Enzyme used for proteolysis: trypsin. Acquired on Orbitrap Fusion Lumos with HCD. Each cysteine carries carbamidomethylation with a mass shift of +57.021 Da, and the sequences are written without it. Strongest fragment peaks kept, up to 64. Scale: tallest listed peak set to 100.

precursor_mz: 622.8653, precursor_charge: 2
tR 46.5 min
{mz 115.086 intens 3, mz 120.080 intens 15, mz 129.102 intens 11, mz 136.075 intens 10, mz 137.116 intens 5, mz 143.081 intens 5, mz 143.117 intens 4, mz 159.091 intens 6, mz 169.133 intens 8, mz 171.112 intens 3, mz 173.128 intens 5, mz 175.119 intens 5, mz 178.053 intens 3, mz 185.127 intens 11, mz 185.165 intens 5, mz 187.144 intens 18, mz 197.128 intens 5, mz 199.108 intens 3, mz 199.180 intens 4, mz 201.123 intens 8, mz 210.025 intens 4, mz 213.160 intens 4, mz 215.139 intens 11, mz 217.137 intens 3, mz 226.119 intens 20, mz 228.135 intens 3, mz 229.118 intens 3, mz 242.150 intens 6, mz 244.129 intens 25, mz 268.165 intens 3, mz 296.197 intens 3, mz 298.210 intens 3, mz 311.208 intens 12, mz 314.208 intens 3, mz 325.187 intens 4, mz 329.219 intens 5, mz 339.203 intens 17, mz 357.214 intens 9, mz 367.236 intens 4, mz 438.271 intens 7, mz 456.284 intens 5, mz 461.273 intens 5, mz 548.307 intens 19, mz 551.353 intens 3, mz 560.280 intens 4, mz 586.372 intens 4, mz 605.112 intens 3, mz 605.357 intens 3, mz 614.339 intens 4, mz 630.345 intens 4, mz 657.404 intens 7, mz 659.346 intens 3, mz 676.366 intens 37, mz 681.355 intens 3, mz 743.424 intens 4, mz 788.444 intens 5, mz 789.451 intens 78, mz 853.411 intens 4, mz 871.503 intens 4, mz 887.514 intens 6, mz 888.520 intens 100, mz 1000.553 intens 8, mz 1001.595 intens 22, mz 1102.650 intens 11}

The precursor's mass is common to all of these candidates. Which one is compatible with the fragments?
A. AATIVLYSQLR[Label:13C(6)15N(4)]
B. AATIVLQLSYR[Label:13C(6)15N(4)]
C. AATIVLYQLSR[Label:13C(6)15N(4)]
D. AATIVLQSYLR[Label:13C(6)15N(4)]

D fits best. Matches among the b and y ions: 11 for A, 11 for B, 10 for C and 13 for D.

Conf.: high, 99%
Ions assigned: a2 at 115.086; imm Y at 136.075; b2 at 143.081; y1 at 185.127; int IV-CO at 185.165; int TI-CO at 187.144; int TI-H2O at 197.128; int IV at 213.160; int TI at 215.139; b3-H2O at 226.119; int LQ at 242.150; b3 at 244.129; int TIV-H2O at 296.197; y2 at 298.210; int TIV at 314.208; a4 at 329.219; b4-H2O at 339.203; b4 at 357.214; b5-H2O at 438.271; b5 at 456.284; y3 at 461.273; y4 at 548.307; b6-H2O at 551.353; y5-NH3 at 659.346; y5 at 676.366; y6 at 789.451; y7 at 888.520; y8 at 1001.595; y9 at 1102.650